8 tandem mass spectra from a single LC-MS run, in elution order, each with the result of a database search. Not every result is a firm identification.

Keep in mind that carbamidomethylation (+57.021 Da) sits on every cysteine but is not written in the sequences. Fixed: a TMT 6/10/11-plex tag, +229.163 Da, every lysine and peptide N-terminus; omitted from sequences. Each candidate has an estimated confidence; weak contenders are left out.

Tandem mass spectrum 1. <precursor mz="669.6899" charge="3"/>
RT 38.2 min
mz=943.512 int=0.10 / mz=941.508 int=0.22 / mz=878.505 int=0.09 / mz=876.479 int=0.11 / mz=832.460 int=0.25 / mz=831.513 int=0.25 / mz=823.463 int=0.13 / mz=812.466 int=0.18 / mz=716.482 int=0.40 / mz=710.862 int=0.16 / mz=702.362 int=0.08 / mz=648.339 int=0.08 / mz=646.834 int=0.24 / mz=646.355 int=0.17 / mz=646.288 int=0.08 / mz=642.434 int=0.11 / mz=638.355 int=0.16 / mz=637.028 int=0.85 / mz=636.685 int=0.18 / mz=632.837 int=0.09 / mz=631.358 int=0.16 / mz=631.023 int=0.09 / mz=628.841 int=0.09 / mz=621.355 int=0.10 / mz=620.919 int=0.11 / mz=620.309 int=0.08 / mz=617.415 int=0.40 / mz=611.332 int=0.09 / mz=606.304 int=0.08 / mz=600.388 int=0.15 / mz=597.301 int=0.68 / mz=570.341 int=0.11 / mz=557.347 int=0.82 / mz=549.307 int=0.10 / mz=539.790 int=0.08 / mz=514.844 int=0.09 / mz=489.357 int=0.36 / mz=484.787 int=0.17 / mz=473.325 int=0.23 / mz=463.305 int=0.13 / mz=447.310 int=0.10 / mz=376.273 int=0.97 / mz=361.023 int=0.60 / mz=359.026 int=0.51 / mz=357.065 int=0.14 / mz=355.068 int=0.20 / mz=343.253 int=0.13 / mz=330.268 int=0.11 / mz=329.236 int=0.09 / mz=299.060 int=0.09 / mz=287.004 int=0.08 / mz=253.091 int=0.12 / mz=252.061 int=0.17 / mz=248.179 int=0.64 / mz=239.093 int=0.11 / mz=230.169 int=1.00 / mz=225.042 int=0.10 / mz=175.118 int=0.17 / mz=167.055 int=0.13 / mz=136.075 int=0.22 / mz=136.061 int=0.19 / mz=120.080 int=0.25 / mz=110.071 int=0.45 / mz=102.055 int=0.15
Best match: LSAS[+79.9663]IEEHDVQIK
P(correct): 0.60
Could also be: LS[+79.9663]ASIEEHDVQIK (confidence 0.35)
Same sequence; the site is what is uncertain.
Neutral mass: 2006.048 Da
Fragment ions (first sequence):
  102.055 imm. E
  110.071 imm. H
  230.169 cleaved tag
  253.091 internal HD
  343.253 b1
  376.273 y1
  473.325 a3
  484.787 y6^2
  489.357 y2
  539.790 b8-98^2
  549.307 y7^2
  570.341 b4-98
  597.301 b9-98^2
  600.388 y3-17
  617.415 y3
  637.028 p-98^3
  646.288 b9^2
  646.834 b10-98^2
  710.862 b11-98^2
  716.482 y4
  812.466 b6-98
  831.513 y5
  941.508 b7-98

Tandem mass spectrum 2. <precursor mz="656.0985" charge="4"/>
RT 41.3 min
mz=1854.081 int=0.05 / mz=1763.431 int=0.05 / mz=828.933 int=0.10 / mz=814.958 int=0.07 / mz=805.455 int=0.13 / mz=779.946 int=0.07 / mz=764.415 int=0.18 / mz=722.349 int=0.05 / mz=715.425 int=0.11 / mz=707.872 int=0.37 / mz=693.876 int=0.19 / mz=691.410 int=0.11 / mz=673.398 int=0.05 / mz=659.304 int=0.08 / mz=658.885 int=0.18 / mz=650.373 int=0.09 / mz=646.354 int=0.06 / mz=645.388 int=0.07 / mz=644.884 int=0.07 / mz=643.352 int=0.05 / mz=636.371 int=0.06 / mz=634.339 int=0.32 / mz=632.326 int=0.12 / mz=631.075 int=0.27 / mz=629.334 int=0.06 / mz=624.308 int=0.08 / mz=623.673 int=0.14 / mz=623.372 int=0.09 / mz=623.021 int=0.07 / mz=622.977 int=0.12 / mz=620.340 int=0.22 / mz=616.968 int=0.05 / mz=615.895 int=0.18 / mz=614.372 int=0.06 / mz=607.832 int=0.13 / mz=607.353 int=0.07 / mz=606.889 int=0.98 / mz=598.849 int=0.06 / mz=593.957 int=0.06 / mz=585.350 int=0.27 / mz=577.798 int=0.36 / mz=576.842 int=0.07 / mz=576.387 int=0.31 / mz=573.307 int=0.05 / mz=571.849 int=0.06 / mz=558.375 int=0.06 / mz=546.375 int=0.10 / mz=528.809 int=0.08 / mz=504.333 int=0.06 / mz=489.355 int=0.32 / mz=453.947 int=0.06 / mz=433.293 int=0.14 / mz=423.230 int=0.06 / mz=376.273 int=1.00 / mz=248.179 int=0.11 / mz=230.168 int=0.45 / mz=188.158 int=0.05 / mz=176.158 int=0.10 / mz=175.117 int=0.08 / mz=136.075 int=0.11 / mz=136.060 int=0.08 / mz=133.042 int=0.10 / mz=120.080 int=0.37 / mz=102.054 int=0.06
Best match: KAS[+79.9663]TNNLFIECNDSIK
P(correct): 0.50
Could also be: KAST[+79.9663]NNLFIECNDSIK (confidence 0.50)
Same sequence; the site is what is uncertain.
Neutral mass: 2620.365 Da
Fragment ions (first sequence):
  102.054 imm. E
  120.080 imm. F
  133.042 imm. C(cam)
  230.168 cleaved tag
  376.273 y1
  489.355 y2
  528.809 b6-98^2
  558.375 y3-18
  576.387 y3
  577.798 b6^2
  585.350 b7-98^2
  634.339 b7^2
  658.885 b8-98^2
  673.398 y4-18
  691.410 y4
  707.872 b8^2
  715.425 b9-98^2
  764.415 b9^2
  779.946 b10-98^2
  805.455 y5
  828.933 b10^2

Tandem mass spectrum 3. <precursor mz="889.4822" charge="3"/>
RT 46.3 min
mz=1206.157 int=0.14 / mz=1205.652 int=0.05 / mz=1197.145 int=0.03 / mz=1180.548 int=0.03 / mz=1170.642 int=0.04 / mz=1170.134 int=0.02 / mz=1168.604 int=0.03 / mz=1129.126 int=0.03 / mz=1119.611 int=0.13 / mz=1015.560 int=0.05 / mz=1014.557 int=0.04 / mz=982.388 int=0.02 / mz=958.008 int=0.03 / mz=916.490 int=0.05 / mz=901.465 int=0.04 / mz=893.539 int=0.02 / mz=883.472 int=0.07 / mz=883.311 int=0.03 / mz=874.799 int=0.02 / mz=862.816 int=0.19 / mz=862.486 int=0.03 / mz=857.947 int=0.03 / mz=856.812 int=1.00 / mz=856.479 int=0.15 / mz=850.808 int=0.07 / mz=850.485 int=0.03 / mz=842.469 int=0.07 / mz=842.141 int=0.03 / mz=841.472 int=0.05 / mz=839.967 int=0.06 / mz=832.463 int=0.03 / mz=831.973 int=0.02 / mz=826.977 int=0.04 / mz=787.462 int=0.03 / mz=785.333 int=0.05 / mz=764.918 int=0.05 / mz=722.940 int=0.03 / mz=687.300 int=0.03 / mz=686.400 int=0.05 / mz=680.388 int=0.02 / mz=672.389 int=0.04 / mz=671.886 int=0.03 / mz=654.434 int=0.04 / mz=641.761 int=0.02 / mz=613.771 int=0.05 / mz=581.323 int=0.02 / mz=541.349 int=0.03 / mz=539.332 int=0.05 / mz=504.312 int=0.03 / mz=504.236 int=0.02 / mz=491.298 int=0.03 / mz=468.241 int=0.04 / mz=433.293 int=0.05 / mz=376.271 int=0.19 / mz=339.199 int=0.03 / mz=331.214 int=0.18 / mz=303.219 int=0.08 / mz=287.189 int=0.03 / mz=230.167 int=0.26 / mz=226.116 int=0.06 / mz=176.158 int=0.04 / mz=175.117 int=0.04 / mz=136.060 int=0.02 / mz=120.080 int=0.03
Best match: TPLIISGEGEKS[+79.9663]TEFYK
P(correct): 0.98
Backbone bonds with an ion: 7 of 16; Neutral mass: 2665.425 Da
Fragment ions:
  120.080 imm. F
  230.167 cleaved tag
  303.219 a1
  331.214 b1
  376.271 y1
  539.332 y2
  541.349 b3
  654.434 b4
  671.886 y7-98^2
  672.389 y7-98^2 M+1
  686.400 y3
  764.918 y9-98^2
  826.977 b12-98^2
  856.812 p-98^3
  857.947 y11-98^2
  883.472 p-18^3
  901.465 y12-98^2
  916.490 y5
  958.008 y13-98^2
  1014.557 y14-98^2
  1015.560 b15-98^2
  1119.611 y16-98^2
  1168.604 y16^2

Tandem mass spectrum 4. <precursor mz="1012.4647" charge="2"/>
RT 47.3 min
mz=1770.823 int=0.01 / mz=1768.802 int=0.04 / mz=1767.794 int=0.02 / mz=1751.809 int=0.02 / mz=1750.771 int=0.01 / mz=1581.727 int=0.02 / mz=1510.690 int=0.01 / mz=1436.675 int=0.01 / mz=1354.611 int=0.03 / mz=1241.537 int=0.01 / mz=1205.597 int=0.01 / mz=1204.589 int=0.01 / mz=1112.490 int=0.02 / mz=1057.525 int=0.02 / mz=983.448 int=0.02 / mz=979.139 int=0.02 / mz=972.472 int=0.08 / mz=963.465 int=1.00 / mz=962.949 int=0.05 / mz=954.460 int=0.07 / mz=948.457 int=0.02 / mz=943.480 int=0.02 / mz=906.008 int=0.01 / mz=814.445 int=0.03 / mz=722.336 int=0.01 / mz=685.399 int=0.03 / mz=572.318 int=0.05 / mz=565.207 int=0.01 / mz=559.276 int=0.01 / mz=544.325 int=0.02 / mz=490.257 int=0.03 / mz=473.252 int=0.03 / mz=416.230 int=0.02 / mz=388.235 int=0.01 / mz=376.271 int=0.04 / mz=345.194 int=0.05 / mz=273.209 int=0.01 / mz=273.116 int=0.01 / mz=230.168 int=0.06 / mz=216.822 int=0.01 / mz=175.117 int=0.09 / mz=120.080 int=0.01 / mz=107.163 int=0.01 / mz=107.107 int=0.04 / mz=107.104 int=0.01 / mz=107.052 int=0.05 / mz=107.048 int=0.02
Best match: DAGVLEENFYS[+79.9663]SLDR
P(correct): 0.98
Backbone bonds with an ion: 11 of 14; Neutral mass: 2022.915 Da
Fragment ions:
  120.080 imm. F
  175.117 y1
  230.168 cleaved tag
  273.116 y2-17
  345.194 b1
  388.235 a2
  416.230 b2
  473.252 b3
  490.257 y4
  544.325 a4
  559.276 y5-98
  572.318 b4
  685.399 b5
  722.336 y6-98
  814.445 b6
  943.480 b7
  963.465 p-98^2
  983.448 y8-98
  1057.525 b8
  1112.490 y9-98
  1204.589 b9
  1205.597 b9 M+1
  1241.537 y10-98
  1354.611 y11-98
  1436.675 b11-98
  1510.690 y13-98
  1581.727 y14-98
  1751.809 b14-98

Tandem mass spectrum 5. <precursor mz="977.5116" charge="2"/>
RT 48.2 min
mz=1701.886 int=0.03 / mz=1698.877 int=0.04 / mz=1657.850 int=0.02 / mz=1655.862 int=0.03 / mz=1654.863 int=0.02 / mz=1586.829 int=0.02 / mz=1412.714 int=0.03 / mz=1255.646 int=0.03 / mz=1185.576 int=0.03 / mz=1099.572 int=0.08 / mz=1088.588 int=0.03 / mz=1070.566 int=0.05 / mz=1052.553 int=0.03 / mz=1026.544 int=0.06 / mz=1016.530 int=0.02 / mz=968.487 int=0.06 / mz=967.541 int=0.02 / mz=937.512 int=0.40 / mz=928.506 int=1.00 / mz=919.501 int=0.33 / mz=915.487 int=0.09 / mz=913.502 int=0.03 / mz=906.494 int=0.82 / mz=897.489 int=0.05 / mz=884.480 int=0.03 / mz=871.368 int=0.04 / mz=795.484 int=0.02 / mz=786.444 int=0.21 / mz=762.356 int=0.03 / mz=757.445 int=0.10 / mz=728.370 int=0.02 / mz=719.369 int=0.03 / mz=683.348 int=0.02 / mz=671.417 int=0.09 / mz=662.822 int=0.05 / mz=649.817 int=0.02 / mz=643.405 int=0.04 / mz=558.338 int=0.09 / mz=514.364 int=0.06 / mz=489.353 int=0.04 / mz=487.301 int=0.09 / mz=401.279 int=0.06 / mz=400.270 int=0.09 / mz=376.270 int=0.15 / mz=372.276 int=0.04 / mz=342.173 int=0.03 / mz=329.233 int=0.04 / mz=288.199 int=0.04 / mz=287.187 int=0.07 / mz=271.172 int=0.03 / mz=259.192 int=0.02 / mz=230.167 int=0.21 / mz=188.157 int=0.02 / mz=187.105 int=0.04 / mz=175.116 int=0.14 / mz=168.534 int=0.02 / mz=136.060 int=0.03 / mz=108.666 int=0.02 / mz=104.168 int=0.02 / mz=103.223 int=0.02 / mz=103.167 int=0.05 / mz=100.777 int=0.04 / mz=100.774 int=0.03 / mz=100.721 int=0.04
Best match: GLSALDETT[+79.9663]NELLLR
P(correct): 0.95
Backbone bonds with an ion: 14 of 14; Neutral mass: 1953.009 Da
Fragment ions:
  175.116 y1
  230.167 cleaved tag
  259.192 a1
  271.172 y2-17
  287.187 b1
  288.199 y2
  372.276 a2
  400.270 b2
  401.279 y3
  487.301 b3
  514.364 y4
  558.338 b4
  643.405 y5
  671.417 b5
  757.445 y6
  786.444 b6
  915.487 b7
  928.506 p-98^2
  968.487 p-18^2
  1016.530 b8
  1070.566 y9-98
  1099.572 b9-98

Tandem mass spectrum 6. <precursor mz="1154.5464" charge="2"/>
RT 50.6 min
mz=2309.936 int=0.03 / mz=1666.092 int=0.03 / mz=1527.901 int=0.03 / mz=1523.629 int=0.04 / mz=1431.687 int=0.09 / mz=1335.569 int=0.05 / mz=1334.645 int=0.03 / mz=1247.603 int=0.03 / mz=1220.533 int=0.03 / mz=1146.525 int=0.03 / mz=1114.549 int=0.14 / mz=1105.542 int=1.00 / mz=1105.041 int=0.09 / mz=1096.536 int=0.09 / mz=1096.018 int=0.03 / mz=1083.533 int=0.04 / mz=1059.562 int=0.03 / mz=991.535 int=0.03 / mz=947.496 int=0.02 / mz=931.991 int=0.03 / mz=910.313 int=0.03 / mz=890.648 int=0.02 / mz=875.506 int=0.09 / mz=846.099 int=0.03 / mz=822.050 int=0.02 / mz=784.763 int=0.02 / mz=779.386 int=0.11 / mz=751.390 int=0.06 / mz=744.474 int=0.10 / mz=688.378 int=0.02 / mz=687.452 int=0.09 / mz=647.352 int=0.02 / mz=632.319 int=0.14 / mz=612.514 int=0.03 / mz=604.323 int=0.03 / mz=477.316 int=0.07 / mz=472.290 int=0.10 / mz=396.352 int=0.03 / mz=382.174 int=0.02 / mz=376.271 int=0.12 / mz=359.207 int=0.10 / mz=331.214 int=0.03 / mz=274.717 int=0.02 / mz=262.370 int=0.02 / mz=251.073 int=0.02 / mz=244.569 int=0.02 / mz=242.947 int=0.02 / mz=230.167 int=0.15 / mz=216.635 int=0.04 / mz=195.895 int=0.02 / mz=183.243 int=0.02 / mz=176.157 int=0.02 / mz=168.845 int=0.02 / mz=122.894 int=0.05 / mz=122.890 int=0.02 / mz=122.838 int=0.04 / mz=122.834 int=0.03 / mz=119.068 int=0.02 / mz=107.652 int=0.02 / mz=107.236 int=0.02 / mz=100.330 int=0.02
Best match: EICFPSGMS[+79.9663]DMGPITK
P(correct): 0.90
Could also be: EICFPS[+79.9663]GMSDMGPITK (confidence 0.10)
Same sequence; the site is what is uncertain.
Backbone bonds with an ion: 9 of 15; Neutral mass: 2307.078 Da
Fragment ions (first sequence):
  230.167 cleaved tag
  331.214 a1
  359.207 b1
  376.271 y1
  472.290 b2
  477.316 y2
  604.323 a3
  632.319 b3
  687.452 y4
  744.474 y5
  751.390 a4
  779.386 b4
  875.506 y6
  1059.562 y8-98
  1105.542 p-98^2
  1247.603 y10-98
  1334.645 y11-98
  1335.569 b10-98
  1431.687 y12-98
  1523.629 b12-98

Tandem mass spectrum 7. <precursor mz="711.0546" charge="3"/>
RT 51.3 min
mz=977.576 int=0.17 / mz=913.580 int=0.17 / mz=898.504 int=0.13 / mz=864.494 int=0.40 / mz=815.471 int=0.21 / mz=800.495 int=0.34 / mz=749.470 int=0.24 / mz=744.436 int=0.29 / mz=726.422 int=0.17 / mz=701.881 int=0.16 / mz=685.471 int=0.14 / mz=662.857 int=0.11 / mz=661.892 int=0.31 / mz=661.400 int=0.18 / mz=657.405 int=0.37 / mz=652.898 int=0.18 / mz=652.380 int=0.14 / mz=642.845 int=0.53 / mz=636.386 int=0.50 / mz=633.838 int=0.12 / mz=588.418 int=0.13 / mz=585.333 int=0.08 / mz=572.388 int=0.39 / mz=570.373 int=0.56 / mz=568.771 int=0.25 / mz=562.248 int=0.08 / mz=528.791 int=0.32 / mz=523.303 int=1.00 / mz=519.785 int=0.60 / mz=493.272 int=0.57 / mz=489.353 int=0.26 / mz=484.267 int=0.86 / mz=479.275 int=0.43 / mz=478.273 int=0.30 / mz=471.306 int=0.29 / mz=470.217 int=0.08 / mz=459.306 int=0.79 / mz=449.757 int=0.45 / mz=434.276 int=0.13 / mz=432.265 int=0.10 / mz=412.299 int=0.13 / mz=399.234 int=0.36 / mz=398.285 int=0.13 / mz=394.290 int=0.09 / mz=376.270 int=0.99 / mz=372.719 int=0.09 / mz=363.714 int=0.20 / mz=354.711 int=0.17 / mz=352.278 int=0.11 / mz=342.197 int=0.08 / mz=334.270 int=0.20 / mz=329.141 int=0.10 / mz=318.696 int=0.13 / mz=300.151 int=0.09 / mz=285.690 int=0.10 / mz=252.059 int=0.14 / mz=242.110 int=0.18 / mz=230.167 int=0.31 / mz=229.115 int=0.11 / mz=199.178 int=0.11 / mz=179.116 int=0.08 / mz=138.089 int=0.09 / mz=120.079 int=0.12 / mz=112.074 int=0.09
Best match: AVAVSSAT[+79.9663]SALDLIM[+15.9949]K
P(correct): 0.90
Could also be: AVAVSSATS[+79.9663]ALDLIM[+15.9949]K (confidence 0.05)
Same sequence; the site is what is uncertain.
Backbone bonds with an ion: 11 of 15; Neutral mass: 2130.142 Da
Fragment ions (first sequence):
  230.167 cleaved tag
  300.151 internal ALD
  318.696 y3^2
  342.197 internal LDL
  376.270 y1
  459.306 y2-64
  471.306 b3
  523.303 y2
  570.373 b4
  572.388 y3-64
  636.386 y3
  657.405 b5
  685.471 y4-64
  726.422 b6-18
  744.436 b6
  749.470 y4
  800.495 y5-64
  815.471 b7
  864.494 y5
  898.504 b8-98
  913.580 y6-64
  977.576 y6

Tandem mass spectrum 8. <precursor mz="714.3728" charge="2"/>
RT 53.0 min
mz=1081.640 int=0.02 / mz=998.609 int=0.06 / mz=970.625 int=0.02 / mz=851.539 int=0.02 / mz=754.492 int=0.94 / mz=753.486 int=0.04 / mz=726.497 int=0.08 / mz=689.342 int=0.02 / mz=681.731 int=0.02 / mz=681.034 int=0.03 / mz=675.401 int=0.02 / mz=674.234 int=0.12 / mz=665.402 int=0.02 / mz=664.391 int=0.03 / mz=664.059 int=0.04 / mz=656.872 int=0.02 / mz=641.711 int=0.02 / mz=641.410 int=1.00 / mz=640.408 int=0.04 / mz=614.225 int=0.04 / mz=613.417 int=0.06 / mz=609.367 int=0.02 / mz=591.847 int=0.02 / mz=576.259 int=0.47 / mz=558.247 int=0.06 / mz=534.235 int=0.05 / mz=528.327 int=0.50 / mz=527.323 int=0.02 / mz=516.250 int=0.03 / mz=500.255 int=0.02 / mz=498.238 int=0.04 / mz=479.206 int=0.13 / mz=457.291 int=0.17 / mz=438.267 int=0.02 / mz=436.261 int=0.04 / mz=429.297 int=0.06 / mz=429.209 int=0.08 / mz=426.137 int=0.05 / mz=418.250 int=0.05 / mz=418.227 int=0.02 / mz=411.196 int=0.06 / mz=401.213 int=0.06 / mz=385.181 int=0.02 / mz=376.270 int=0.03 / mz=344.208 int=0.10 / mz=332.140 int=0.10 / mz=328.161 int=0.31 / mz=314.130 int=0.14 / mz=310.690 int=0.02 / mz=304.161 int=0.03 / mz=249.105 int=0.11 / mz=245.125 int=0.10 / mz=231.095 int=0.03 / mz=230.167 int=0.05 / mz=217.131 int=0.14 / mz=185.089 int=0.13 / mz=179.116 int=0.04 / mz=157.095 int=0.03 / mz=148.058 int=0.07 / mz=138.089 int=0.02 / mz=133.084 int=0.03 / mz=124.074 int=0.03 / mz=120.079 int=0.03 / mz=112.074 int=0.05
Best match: NIALLPFT[+79.9663]TE
P(correct): 0.95
Could also be: NIALLPFTT[+79.9663]E (confidence 0.05)
Same sequence; the site is what is uncertain.
Backbone bonds with an ion: 9 of 9; Neutral mass: 1426.731 Da
Fragment ions (first sequence):
  120.079 imm. F
  148.058 y1
  217.131 internal PF-28
  230.167 cleaved tag
  231.095 y2-18
  245.125 internal PF
  249.105 y2
  332.140 y3-98
  344.208 b1
  426.137 internal PFT[+79.9663]
  429.297 a2
  457.291 b2
  479.206 y4-98
  528.327 b3
  576.259 y5-98
  613.417 a4
  641.410 b4
  674.234 y5
  689.342 y6-98
  726.497 a5
  754.492 b5
  851.539 b6
  998.609 b7
  1081.640 b8-98

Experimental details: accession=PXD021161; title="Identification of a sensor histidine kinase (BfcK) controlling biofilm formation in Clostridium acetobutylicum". Sampled organism(s): Clostridium acetobutylicum. Sample details: medium: P2 fermentation medium. The sample was digested using trypsin. The mass spectrometer used was Q Exactive, with HCD as the fragmentation method.